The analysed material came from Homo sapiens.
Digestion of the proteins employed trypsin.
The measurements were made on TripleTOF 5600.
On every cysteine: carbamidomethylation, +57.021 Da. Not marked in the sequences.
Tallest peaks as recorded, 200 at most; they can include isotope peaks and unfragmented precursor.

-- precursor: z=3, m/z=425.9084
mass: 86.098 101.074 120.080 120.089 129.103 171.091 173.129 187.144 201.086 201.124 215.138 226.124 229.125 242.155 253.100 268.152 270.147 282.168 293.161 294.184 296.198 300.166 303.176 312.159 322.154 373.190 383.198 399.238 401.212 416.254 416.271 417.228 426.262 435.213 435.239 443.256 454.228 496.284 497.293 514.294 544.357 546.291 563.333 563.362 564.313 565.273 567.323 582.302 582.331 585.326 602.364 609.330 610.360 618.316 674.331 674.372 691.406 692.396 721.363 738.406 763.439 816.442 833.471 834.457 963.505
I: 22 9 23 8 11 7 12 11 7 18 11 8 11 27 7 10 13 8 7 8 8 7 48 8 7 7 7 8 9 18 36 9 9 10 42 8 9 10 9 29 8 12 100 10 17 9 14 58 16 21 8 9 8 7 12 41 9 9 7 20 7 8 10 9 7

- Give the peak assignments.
  y_2 (303.176), y_3 (416.254), y_4 (563.333), y_4++ (282.168), y_7 (833.471), y_7++ (417.228), b_2 (215.138), b_4 (443.256), b_5 (514.294), b_6 (585.326), y_3-NH3 (399.238), y_5-NH3 (674.372), y_7-NH3 (816.442), b_3-H2O (296.198), b_5-H2O (496.284), b_6-H2O (567.323), a_2 (187.144), int(TV-CO) (173.129), int(EA) (201.086), int(TV) (201.124), Imm-L/I (86.098), Imm-F (120.080)

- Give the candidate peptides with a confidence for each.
  * LTVEAAQFIQR - 0.99

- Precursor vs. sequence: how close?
  That is an error of +4.0 ppm, since the calculated m/z is 425.9067.

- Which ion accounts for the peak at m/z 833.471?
  That's y_7 at m/z 833.471, in other words the last 7 residues (AAQFIQR), charge 1+.